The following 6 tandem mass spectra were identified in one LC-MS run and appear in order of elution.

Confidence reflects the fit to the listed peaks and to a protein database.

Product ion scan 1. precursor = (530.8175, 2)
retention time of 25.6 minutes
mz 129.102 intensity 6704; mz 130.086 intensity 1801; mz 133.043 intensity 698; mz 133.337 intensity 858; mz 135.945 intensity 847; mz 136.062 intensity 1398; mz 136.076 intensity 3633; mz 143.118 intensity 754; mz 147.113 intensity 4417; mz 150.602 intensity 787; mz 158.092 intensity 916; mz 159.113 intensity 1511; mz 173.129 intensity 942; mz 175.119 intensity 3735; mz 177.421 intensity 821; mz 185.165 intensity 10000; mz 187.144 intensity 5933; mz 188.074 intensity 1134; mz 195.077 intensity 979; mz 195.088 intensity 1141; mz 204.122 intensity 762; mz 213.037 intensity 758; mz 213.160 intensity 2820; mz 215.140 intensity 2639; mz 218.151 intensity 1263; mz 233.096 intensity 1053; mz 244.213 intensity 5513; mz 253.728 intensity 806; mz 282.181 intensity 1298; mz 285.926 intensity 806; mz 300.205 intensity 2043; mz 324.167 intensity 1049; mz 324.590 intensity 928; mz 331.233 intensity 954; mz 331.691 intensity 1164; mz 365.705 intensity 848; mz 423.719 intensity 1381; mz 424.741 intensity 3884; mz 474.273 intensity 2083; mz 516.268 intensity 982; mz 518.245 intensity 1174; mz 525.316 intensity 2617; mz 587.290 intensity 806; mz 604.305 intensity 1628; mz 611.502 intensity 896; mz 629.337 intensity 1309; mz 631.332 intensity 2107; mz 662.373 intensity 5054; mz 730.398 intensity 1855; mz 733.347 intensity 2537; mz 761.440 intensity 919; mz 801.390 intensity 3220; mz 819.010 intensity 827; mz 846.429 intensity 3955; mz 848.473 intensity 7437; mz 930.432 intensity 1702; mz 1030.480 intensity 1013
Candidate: LVSVHGHLAK (confidence 99%)
Explained peaks:
mz,ion
129.102,y1-H2O
130.086,y1-NH3
147.113,y1
185.165,a2
213.160,b2
218.151,y2
282.181,b3-H2O
324.167,internal SVH
331.233,y3
331.691,y6++
365.705,b7++
424.741,y8++
474.273,y9++
525.316,y5
662.373,y6
730.398,b7
761.440,y7
848.473,y8

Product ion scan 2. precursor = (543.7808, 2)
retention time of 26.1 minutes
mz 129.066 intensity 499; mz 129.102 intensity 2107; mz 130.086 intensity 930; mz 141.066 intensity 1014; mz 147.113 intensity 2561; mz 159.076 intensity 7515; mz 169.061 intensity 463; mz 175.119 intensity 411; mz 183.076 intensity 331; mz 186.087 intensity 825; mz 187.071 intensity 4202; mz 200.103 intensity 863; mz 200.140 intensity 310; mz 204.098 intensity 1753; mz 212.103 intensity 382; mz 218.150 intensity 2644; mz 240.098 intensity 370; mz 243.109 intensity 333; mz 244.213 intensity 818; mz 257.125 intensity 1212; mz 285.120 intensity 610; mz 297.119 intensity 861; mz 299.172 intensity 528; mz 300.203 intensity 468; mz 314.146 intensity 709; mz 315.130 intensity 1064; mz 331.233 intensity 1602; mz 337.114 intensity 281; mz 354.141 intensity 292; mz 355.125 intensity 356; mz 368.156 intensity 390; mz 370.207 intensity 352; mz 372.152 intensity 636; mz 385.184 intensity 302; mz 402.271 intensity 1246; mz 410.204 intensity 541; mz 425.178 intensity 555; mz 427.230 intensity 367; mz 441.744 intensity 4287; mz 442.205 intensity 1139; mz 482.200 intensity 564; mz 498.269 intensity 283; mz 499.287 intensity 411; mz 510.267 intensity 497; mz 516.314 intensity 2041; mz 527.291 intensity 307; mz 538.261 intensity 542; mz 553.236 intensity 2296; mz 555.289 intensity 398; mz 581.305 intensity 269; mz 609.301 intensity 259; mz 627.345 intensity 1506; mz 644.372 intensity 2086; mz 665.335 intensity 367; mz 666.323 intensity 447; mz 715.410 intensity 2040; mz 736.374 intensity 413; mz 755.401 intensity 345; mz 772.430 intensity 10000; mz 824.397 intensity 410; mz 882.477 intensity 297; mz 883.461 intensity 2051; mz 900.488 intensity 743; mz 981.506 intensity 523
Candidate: DAQGAQNALAK (confidence 99%)
Explained peaks:
mz,ion
129.066,internal GA
129.102,y1-H2O
130.086,y1-NH3
147.113,y1
159.076,a2
169.061,b2-H2O
186.087,internal QG
187.071,b2
200.103,internal AQ
200.140,y2-H2O
218.150,y2
243.109,internal QN
257.125,internal AQG
297.119,b3-H2O
299.172,internal NAL
314.146,internal AQN
315.130,b3
331.233,y3
354.141,b4-H2O
355.125,b4-NH3
370.207,internal NALA
372.152,b4
385.184,internal QGAQ
402.271,y4
425.178,b5-H2O
427.230,internal QNAL
499.287,y5-NH3
516.314,y5
553.236,b6-H2O
627.345,y6-NH3
644.372,y6
715.410,y7
755.401,y8-NH3
772.430,y8
883.461,y9-NH3
900.488,y9

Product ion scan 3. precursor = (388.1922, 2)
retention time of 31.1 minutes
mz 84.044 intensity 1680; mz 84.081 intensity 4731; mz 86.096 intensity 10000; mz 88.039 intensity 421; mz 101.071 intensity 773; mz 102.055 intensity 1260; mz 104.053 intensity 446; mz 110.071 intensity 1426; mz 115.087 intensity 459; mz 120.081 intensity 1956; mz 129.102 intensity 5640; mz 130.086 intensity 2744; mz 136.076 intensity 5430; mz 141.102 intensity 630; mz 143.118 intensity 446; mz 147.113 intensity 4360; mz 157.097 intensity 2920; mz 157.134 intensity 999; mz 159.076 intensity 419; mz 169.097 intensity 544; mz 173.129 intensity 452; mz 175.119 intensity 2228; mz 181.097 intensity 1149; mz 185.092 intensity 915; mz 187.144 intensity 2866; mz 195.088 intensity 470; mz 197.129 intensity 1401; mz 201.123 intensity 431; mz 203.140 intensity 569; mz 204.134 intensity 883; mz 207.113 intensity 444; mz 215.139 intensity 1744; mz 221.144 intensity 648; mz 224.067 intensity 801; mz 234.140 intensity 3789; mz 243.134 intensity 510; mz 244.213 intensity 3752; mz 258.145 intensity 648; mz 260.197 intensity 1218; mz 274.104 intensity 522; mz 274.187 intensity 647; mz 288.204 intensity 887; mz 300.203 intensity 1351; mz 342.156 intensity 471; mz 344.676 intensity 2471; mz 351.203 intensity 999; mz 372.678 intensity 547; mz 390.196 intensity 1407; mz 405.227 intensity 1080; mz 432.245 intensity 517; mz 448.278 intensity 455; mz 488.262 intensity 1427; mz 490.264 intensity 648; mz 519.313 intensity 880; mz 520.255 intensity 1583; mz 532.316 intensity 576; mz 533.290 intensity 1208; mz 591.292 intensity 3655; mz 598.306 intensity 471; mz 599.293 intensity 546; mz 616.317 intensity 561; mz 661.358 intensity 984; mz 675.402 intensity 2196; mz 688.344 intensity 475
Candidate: SPADMVR (confidence 99%)
Explained peaks:
mz,ion
88.039,imm D
104.053,imm M
157.097,a2
175.119,y1
185.092,b2
274.187,y2
344.676,y6++
405.227,y3
520.255,y4
591.292,y5
688.344,y6

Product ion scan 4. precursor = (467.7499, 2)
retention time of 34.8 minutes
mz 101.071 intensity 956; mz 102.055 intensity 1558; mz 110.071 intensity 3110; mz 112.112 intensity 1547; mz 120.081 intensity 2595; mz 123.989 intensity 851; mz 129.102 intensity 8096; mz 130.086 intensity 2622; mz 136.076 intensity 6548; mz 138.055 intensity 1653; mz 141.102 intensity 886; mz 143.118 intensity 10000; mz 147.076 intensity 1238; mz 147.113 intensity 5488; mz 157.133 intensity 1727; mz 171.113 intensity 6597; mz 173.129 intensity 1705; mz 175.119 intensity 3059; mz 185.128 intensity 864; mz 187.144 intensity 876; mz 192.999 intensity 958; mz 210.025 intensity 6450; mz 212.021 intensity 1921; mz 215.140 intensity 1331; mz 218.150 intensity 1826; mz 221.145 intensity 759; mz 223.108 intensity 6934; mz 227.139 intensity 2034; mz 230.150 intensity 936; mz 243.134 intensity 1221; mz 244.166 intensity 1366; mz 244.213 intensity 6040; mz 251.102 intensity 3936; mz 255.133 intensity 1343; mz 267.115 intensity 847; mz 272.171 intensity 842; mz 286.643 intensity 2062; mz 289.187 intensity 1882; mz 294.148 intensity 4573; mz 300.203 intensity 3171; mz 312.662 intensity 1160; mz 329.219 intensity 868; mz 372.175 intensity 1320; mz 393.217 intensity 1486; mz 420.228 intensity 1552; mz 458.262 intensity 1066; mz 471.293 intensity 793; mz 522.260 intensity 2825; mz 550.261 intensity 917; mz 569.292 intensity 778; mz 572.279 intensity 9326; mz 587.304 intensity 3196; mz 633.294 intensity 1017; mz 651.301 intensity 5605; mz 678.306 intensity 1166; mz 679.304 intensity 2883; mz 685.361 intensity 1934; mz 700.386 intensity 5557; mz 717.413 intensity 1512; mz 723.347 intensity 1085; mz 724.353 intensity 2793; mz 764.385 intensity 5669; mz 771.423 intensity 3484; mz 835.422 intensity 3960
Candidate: VAIEEVM[Oxidation]K (confidence 99%)
Explained peaks:
mz,ion
102.055,imm E
129.102,y1-H2O
130.086,y1-NH3
143.118,a2
147.113,y1
171.113,b2
230.150,y2-CH4SO
294.148,y2
329.219,y3-CH4SO
372.175,internal IEE
393.217,y3
458.262,y4-CH4SO
522.260,y4
587.304,y5-CH4SO
633.294,y5-H2O
651.301,y5
700.386,y6-CH4SO
764.385,y6
771.423,y7-CH4SO
835.422,y7

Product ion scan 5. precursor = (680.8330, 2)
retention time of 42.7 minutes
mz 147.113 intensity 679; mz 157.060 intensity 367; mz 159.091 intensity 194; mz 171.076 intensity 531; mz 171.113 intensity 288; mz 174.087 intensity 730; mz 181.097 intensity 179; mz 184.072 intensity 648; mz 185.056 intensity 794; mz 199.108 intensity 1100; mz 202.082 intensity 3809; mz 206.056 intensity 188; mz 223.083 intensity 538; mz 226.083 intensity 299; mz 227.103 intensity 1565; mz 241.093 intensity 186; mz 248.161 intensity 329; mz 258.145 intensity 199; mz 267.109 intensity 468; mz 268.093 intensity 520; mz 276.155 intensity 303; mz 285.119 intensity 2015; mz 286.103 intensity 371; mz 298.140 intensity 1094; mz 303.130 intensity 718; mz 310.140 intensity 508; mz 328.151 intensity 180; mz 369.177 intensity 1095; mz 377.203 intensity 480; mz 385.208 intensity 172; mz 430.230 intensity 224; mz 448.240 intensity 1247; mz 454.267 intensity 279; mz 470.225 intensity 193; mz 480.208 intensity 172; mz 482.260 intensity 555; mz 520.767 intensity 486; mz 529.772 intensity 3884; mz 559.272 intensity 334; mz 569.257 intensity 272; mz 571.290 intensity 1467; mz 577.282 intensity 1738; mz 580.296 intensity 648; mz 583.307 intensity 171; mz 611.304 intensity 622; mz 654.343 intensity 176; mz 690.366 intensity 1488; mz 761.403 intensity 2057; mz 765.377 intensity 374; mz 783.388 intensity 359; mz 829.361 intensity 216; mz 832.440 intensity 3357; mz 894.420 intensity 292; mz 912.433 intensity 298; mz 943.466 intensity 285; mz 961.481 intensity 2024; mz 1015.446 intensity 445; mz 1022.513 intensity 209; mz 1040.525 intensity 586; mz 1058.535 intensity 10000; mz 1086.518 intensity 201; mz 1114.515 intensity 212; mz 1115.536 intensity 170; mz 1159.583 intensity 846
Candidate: NSTPEAAIEATEK (confidence 99%)
Explained peaks:
mz,ion
147.113,y1
171.113,internal TP-CO
174.087,a2
181.097,internal TP-H2O
184.072,b2-H2O
185.056,b2-NH3
199.108,internal TP
202.082,b2
227.103,internal PE
258.145,y2-H2O
276.155,y2
285.119,b3-H2O
286.103,b3-NH3
298.140,internal PEA
303.130,b3
310.140,internal TPE-H2O
328.151,internal TPE
369.177,internal PEAA
377.203,y3
385.208,internal EAAI
430.230,y4-H2O
448.240,y4
482.260,internal PEAAI
520.767,y10-H2O++
529.772,y10++
559.272,y5-H2O
571.290,y11-H2O++
577.282,y5
580.296,y11++
611.304,internal PEAAIE
690.366,y6
761.403,y7
832.440,y8
943.466,y9-H2O
961.481,y9
1040.525,y10-H2O
1058.535,y10
1159.583,y11

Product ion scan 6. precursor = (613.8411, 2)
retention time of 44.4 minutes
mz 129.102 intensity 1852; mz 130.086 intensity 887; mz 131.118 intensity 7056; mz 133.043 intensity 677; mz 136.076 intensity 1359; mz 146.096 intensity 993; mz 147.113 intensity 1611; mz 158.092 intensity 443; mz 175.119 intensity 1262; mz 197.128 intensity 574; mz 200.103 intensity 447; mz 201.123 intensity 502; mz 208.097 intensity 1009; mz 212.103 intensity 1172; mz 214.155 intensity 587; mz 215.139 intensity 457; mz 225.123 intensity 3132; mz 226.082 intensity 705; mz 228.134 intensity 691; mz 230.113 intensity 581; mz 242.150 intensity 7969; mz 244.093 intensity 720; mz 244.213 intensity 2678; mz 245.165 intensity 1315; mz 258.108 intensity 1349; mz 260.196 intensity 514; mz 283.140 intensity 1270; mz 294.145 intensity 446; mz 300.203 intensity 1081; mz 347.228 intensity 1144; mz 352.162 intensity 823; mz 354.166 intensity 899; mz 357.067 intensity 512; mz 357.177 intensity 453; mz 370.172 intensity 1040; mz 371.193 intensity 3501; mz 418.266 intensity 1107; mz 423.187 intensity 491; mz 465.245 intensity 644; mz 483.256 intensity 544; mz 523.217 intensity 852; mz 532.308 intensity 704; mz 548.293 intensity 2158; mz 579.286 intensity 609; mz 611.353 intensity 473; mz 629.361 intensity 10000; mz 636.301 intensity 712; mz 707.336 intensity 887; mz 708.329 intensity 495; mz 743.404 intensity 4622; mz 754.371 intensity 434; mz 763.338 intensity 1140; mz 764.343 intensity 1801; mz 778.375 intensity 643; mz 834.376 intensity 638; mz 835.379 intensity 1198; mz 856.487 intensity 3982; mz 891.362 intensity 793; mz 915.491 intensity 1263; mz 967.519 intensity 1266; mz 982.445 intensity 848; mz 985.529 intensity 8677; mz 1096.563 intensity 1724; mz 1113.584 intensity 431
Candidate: LQELNPNASIK (confidence 99%)
Explained peaks:
mz,ion
129.102,y1-H2O
130.086,y1-NH3
147.113,y1
201.123,internal SI
212.103,internal NP
214.155,a2
225.123,b2-NH3
228.134,internal LN
230.113,internal QE-CO
242.150,b2
258.108,internal QE
260.196,y2
283.140,internal PNA
347.228,y3
354.166,b3-NH3
357.177,internal ELN
370.172,internal PNAS
371.193,b3
418.266,y4
483.256,internal PNASI
532.308,y5
548.293,y10-H2O++
611.353,y6-H2O
629.361,y6
743.404,y7
856.487,y8
967.519,y9-H2O
985.529,y9
1096.563,y10-NH3
1113.584,y10

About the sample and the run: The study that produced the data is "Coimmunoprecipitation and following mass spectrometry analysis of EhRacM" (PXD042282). The sample under study is from Entamoeba histolytica HM-1:IMSS. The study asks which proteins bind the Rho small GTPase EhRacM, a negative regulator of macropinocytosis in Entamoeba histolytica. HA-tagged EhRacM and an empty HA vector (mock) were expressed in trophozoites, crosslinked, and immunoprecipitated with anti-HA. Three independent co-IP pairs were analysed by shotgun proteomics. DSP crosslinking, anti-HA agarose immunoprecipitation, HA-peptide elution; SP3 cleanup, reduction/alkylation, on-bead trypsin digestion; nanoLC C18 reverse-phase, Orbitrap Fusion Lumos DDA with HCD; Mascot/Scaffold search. Conditions of this sample: strain: HM-1:IMSS; material: trophozoites; genotype: empty vector (pEhEx-HA mock); treatment: DSP crosslinking; medium: BIS medium; extract: anti-HA co-immunoprecipitation eluate. Digest: trypsin. Mass spectrometer used: Orbitrap Fusion Lumos.